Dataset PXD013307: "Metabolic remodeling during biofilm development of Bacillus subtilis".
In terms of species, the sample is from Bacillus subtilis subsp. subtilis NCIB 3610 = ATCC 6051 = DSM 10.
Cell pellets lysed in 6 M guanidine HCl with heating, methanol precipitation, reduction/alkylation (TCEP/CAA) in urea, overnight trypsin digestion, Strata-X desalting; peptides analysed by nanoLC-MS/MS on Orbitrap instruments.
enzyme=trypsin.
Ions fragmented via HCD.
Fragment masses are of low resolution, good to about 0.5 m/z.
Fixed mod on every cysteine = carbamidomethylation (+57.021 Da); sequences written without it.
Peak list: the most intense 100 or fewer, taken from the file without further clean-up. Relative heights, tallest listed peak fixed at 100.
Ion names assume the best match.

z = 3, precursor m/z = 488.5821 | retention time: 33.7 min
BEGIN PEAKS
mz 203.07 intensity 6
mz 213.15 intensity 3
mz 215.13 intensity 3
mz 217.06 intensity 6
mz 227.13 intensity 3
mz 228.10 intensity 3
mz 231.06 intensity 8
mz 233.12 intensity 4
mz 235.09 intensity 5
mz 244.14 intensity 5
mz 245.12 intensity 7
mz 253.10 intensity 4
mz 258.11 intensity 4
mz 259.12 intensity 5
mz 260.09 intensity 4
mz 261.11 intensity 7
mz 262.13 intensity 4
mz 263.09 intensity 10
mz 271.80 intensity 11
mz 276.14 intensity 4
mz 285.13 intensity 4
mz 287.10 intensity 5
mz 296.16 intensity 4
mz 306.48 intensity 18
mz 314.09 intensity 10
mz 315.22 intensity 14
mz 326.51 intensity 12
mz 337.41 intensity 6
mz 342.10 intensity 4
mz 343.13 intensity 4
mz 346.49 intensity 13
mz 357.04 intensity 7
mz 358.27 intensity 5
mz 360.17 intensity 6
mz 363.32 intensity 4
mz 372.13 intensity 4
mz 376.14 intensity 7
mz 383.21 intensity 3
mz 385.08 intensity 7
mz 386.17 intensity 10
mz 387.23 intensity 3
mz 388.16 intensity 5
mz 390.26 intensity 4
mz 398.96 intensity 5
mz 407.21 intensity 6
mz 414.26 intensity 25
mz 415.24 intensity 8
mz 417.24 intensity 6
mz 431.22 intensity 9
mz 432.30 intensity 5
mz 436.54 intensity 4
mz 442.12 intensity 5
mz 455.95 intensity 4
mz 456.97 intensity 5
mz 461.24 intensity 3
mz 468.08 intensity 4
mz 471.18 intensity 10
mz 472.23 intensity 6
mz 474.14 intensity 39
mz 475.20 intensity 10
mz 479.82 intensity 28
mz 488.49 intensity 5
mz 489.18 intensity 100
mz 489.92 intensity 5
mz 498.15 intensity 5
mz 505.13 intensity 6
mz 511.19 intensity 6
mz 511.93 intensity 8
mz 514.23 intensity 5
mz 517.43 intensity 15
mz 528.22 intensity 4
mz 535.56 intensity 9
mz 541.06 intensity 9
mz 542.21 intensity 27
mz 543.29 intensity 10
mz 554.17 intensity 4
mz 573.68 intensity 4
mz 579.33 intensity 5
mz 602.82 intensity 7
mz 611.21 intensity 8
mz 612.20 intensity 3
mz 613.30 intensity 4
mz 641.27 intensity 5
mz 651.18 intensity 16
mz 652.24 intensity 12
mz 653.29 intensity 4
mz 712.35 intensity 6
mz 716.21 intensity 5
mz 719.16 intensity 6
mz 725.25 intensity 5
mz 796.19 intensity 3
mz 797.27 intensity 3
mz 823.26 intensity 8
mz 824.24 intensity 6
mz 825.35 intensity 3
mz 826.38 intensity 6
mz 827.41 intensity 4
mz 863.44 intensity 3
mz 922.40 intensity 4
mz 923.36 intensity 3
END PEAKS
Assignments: 276.14 is y2 +EK; 554.17 is y4 +FM; 651.18 is y5 +P; 823.26 is y7 +GD; 922.40 is y8 +V; 244.14 is b2 +RS; 315.22 is b3 +A; 414.26 is b4 +V; 542.21 is b5 +Q; 641.27 is b6 +V; 455.95 is b9^2+ +GDP; 287.10 is a3; 415.24 is b4 isotope; 543.29 is b5 isotope
First choice: RSAVQVGDPFMEK
Posterior probability: 0.99
Chemical formula: C63H102N18O20S
Calculated monoisotopic mass: 1462.7238 Da
Bonds covered: 8 of 12
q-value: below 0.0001
Protein's organism: Bacillus subtilis
Residues the ladder does not order: R1-S2, G7-D8, F10-M11, E12-K13